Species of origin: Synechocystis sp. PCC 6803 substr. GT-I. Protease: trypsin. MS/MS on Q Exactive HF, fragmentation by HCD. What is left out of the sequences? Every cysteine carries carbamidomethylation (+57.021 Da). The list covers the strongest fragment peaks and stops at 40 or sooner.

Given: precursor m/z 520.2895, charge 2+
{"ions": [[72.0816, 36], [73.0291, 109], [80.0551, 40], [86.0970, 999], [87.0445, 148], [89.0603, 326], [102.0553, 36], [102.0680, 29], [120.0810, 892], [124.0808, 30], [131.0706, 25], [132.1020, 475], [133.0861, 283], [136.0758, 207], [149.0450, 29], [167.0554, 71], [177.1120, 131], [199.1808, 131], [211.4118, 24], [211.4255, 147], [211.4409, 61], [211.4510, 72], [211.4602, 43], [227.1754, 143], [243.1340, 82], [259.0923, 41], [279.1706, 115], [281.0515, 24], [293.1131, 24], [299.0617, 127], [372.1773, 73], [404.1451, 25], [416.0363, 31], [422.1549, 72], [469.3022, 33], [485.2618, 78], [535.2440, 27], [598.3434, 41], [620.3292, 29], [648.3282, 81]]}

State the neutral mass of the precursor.
The value is 1038.564 Da, the product of (m/z − 1.00728) and 2.

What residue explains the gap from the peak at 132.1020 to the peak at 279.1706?
The two peaks differ by 147.0686; this matches phenylalanine (F), residue mass 147.0684.

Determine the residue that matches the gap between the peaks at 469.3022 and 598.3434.
The gap is 129.0412, which matches glutamate (E), residue mass 129.0426.

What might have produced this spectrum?
LLIEEYFI
How sure: very strong, 99%

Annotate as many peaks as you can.
L/I immonium 86.10, F immonium 120.08, y_1 132.10, Y immonium 136.08, b_2 227.18, a_2 199.18, y_2 279.17, int IE 243.13, int LIEE 485.26, int IEE 372.18, int EEY 422.15, b_5 598.34, int EE 259.09, E immonium 102.06, b_4 469.30, int IEEY 535.24, int EEY-H2O 404.15, int EY 293.11